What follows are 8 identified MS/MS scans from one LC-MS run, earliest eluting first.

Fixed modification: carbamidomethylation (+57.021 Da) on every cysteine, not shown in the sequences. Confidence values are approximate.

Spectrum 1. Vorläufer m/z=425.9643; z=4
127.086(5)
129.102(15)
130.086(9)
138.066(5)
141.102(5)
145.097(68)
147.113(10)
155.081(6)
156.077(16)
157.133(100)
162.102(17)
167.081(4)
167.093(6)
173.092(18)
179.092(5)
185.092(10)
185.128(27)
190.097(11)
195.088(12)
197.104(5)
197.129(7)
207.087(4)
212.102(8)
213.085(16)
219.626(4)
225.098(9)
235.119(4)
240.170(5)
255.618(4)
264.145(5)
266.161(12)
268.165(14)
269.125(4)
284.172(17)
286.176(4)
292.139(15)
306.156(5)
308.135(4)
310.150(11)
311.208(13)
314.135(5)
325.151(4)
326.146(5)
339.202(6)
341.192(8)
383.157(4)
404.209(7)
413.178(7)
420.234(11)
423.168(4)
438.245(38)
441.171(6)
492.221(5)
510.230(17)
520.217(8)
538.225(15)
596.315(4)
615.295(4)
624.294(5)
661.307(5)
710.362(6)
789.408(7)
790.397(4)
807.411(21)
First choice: ALTAPDTSHPNGTPGHK, 0.99
Calculated monoisotopic mass: 1699.8278 Da
Observed mass: 1699.828 Da
What each peak is:
127.086  internal PG-CO
129.102  y1-H2O+
130.086  y1-NH3+
145.097  internal TA-CO
147.113  y1+
155.081  internal PG
157.133  a2+
167.093  internal GH-CO
173.092  internal TA
185.092  internal PD-CO
185.128  b2+
195.088  internal GH
197.104  internal SH-CO
207.087  internal SH-H2O
212.102  internal PN
213.085  internal PD
219.626  y4++
225.098  internal SH
235.119  internal HP
266.161  y2-H2O+
268.165  b3-H2O+
269.125  internal PNG
284.172  y2+
286.176  b3+
292.139  internal PGH
308.135  internal TSH-H2O
314.135  internal PDT
326.146  internal TSH
339.202  b4-H2O+
341.192  y3+
404.209  y8++
420.234  y4-H2O+
438.245  y4+
441.171  internal DTSH
538.225  internal PDTSH
596.315  y6+
624.294  y12++
710.362  y7+
807.411  y8+

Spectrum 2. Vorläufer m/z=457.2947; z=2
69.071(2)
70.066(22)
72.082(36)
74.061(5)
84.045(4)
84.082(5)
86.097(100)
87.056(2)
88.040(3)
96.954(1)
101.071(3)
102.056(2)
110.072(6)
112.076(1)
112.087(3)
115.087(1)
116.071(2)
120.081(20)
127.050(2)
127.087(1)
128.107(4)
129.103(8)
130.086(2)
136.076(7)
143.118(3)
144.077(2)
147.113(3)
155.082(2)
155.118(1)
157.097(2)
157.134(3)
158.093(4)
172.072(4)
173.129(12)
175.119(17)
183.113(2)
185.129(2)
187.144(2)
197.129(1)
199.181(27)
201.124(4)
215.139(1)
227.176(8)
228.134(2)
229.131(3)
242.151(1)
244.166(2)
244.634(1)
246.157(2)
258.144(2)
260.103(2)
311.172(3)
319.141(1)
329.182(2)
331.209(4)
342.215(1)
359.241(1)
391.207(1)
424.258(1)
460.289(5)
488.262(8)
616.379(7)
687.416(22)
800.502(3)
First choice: LLAGVTIAR, 0.99
Calculated monoisotopic mass: 912.5757 Da
Observed mass: 912.575 Da
What each peak is:
72.082  immonium V
74.061  immonium T
86.097  immonium L/I
112.087  immonium R-NH3
129.103  internal GV-CO
157.097  internal GV
157.134  internal LA-CO
158.093  y1-NH3+
173.129  internal VT-CO
175.119  y1+
183.113  internal VT-H2O
185.129  internal LA
187.144  internal TI-CO
197.129  internal TI-H2O
199.181  a2+
201.124  internal VT
215.139  internal TI
227.176  b2+
228.134  internal AGV
229.131  y2-NH3+
242.151  internal LAG
246.157  y2+
258.144  internal GVT
329.182  internal AGVT
342.215  y3-NH3+
359.241  y3+
460.289  y4+
616.379  y6+
687.416  y7+
800.502  y8+

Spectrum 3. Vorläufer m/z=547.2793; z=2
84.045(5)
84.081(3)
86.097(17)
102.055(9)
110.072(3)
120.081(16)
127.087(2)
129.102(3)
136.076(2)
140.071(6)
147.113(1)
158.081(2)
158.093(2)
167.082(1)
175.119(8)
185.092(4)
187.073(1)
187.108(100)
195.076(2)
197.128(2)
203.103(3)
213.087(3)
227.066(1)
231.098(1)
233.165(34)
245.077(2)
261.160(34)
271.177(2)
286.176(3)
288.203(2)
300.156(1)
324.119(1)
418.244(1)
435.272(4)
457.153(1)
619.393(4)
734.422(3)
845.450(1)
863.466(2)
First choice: ETEDALFLR, 0.99
Calculated monoisotopic mass: 1092.5451 Da
Observed mass: 1092.544 Da
What each peak is:
84.045  immonium E-H2O
86.097  immonium L/I
102.055  a1+
120.081  immonium F
158.093  y1-NH3+
175.119  y1+
203.103  a2+
213.087  b2-H2O+
231.098  b2+
271.177  y2-NH3+
288.203  y2+
300.156  internal DAL
418.244  y3-NH3+
435.272  y3+
457.153  b4-H2O+
619.393  y5+
734.422  y6+
845.450  y7-H2O+
863.466  y7+

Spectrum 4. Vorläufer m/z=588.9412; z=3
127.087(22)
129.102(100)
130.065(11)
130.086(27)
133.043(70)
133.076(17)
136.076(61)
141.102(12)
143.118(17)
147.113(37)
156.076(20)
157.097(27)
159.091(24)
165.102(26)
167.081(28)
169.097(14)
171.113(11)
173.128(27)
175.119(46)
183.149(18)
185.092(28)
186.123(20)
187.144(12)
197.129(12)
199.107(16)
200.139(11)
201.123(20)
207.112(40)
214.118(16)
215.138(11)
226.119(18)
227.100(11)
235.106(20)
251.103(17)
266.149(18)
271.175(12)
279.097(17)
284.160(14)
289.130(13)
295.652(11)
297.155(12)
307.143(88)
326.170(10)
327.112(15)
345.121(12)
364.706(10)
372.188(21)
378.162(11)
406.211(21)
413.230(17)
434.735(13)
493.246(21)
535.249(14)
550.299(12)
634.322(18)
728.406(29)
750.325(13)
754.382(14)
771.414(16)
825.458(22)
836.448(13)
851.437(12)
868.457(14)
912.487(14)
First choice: AGKDYVFSFCPSVCK, 0.99
Calculated monoisotopic mass: 1763.8011 Da
Observed mass: 1763.802 Da
What each peak is:
129.102  y1-H2O+
130.086  y1-NH3+
133.043  immonium C(cam)
136.076  immonium Y
147.113  y1+
266.149  internal PSV-H2O
284.160  internal PSV
289.130  y2-H2O+
295.652  y5++
307.143  y2+
327.112  internal CPS-H2O
345.121  internal CPS
372.188  b4+
378.162  internal DYV
406.211  y3+
493.246  y4+
535.249  b5+
634.322  b6+
750.325  y6+

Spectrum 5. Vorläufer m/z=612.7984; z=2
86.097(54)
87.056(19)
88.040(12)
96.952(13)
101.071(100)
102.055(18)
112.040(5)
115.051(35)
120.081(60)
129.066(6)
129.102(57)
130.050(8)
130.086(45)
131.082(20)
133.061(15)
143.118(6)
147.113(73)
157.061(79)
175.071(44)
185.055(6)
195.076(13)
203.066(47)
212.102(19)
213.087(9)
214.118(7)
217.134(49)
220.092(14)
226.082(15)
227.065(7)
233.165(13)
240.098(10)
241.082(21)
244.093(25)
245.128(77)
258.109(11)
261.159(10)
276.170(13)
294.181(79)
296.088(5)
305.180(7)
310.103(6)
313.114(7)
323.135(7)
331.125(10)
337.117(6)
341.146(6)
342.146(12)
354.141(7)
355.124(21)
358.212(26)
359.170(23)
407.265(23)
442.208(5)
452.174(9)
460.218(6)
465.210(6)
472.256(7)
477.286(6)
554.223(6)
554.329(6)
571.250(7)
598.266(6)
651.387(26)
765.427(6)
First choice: SDQENPFIFK, 0.99
Calculated monoisotopic mass: 1223.5823 Da
Observed mass: 1223.582 Da
What each peak is:
86.097  immonium L/I
87.056  immonium N
88.040  immonium D
101.071  immonium Q
102.055  immonium E
120.081  immonium F
129.102  y1-H2O+
130.086  y1-NH3+
147.113  y1+
175.071  a2+
185.055  b2-H2O+
203.066  b2+
276.170  y2-H2O+
294.181  y2+
313.114  b3-H2O+
323.135  internal ENP-H2O
331.125  b3+
341.146  internal ENP
358.212  internal PFI
359.170  internal NPF
407.265  y3+
472.256  internal NPFI
554.329  y4+
651.387  y5+
765.427  y6+

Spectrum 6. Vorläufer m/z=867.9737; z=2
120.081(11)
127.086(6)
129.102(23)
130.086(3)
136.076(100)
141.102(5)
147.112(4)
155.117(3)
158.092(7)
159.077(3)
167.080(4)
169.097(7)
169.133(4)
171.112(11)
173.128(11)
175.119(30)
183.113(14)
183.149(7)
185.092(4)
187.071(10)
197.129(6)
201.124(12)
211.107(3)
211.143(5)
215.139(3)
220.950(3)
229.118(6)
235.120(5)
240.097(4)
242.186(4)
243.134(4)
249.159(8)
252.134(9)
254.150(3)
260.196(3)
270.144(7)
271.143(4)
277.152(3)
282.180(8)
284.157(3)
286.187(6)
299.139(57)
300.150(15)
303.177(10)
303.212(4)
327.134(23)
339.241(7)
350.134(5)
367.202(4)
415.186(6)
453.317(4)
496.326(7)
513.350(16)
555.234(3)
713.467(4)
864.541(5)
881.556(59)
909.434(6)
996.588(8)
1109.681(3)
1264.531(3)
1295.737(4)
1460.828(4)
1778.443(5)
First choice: YYIGEIDPATVPLKR, 0.99
Calculated monoisotopic mass: 1733.9352 Da
Observed mass: 1733.933 Da
What each peak is:
136.076  immonium Y
141.102  internal PA-CO
158.092  y1-NH3+
159.077  internal GE-CO
169.097  internal PA
169.133  internal VP-CO
171.112  internal IG
173.128  internal TV-CO
175.119  y1+
183.113  internal TV-H2O
183.149  internal PL-CO
187.071  internal GE
197.129  internal VP
201.124  internal TV
211.143  internal PL
215.139  internal EI-CO
229.118  internal ID
242.186  internal LK
243.134  internal EI
252.134  internal PAT-H2O
270.144  internal PAT
286.187  y2-NH3+
299.139  a2+
303.212  y2+
327.134  b2+
339.241  internal PLK
415.186  internal GEID
496.326  y4-NH3+
513.350  y4+
713.467  y6+
864.541  y8-NH3+
881.556  y8+
996.588  y9+
1109.681  y10+
1295.737  y12+

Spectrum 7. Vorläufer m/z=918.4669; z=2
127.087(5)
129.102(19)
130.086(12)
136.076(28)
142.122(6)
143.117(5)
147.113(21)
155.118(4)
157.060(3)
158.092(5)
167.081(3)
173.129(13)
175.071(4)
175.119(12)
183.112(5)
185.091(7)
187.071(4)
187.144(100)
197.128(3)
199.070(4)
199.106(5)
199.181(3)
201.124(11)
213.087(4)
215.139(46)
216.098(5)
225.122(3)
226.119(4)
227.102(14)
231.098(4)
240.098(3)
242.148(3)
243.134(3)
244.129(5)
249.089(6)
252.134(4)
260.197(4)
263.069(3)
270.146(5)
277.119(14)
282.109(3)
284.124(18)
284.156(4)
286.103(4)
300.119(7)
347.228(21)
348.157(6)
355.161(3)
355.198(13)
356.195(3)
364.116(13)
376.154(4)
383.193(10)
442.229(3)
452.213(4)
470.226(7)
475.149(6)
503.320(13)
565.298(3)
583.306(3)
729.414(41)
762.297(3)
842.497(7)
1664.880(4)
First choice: TILSSETM(ox)DIPEGVSIK, 0.90
Calculated monoisotopic mass: 1834.9234 Da
Observed mass: 1834.919 Da
What each peak is:
129.102  y1-H2O+
130.086  y1-NH3+
147.113  y1+
157.060  internal SS-H2O
173.129  internal LS-CO
175.071  internal SS
183.112  internal LS-H2O
187.071  internal EG
187.144  a2+
197.128  b2-H2O+
199.106  internal PE-CO
201.124  internal LS
213.087  internal ET-H2O
215.139  b2+
226.119  internal GVS-H2O
227.102  internal PE
231.098  internal ET
244.129  internal GVS
249.089  internal TM(ox)
260.197  y2+
263.069  internal M(ox)D
284.124  internal PEG
347.228  y3+
364.116  internal TM(ox)D
376.154  internal M(ox)DI
383.193  internal PEGV
470.226  internal PEGVS
503.320  y5+
583.306  internal PEGVSI
729.414  y7+
842.497  y8+

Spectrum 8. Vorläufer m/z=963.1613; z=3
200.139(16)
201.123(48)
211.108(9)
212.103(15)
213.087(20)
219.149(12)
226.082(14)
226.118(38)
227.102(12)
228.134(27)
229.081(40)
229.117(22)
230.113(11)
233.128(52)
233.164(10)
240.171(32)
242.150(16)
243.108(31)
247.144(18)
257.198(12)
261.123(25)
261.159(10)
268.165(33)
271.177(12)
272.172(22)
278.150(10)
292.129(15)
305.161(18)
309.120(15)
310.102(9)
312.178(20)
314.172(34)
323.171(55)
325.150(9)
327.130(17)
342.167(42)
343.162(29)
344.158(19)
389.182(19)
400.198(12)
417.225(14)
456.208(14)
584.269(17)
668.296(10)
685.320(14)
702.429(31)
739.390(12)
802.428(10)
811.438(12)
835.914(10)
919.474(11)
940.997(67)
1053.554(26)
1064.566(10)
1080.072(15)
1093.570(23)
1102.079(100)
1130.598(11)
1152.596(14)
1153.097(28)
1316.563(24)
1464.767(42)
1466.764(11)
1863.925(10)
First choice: (ac)-ADLNQTPPQPYRPTTTSSSTPAVFLR, 0.90
Calculated monoisotopic mass: 2886.4512 Da
Observed mass: 2886.462 Da
What each peak is:
229.081  b2+
268.165  internal PAV
271.177  y2-NH3+
314.172  a3+
323.171  internal PPQ
342.167  b3+
343.162  internal DLN
344.158  internal NQT
389.182  internal QPY
417.225  internal PYR
456.208  b4+
584.269  b5+
668.296  b6-NH3+
685.320  b6+
702.429  y6+
739.390  internal PPQPYR
802.428  y15-NH3++
940.997  y17++
1053.554  y19++
1064.566  y10+
1093.570  y20-NH3++
1102.079  y20++
1152.596  y21++
1153.097  y21++ isotope
1464.767  y14+

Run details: Digestion protease: trypsin. MS2 fragmentation method: HCD.